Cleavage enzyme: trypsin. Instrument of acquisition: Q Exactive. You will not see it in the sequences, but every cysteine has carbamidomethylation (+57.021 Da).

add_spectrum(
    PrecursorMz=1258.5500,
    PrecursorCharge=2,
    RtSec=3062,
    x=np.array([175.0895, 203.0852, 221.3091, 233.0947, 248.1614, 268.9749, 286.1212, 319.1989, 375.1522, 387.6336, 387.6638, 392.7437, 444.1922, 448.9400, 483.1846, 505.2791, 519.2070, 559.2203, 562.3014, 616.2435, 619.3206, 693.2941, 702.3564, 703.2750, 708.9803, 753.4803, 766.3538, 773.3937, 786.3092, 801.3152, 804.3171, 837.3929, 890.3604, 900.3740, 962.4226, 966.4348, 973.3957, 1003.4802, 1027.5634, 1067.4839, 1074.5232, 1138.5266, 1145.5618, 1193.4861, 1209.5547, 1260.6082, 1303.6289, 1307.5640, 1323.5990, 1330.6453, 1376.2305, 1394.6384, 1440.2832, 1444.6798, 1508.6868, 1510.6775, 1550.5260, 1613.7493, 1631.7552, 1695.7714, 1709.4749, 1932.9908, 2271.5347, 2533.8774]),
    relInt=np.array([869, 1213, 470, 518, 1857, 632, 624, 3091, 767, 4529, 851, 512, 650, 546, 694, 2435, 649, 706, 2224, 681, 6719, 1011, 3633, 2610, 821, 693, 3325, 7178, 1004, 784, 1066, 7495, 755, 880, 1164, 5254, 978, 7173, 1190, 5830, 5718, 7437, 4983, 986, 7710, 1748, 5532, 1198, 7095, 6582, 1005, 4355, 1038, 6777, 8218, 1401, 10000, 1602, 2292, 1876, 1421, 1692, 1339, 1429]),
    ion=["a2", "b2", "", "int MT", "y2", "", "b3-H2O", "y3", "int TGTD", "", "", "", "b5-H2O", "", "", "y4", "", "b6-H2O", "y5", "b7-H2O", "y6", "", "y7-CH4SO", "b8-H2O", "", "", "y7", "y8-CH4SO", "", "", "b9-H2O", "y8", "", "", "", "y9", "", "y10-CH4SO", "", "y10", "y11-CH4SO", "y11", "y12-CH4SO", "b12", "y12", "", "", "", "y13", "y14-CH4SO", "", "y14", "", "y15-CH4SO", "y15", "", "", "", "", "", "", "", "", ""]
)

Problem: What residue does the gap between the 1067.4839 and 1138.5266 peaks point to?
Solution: Here the gap is 71.0427, a match for alanine (A) with its residue mass of 71.0371.

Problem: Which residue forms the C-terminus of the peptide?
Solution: K = lysine.

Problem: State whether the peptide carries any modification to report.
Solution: Yes, the peptide carries oxidation on M19.

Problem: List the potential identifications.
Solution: AMTGTDGSTWNANAATEAM(+15.99)GGWATK (secure, 99%)

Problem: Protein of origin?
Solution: Glucose/galactose-binding lipoprotein (mglB, A0A0B7GVQ8, Treponema phagedenis), residues 158 to 182; it is shared, with other genes numbering 4.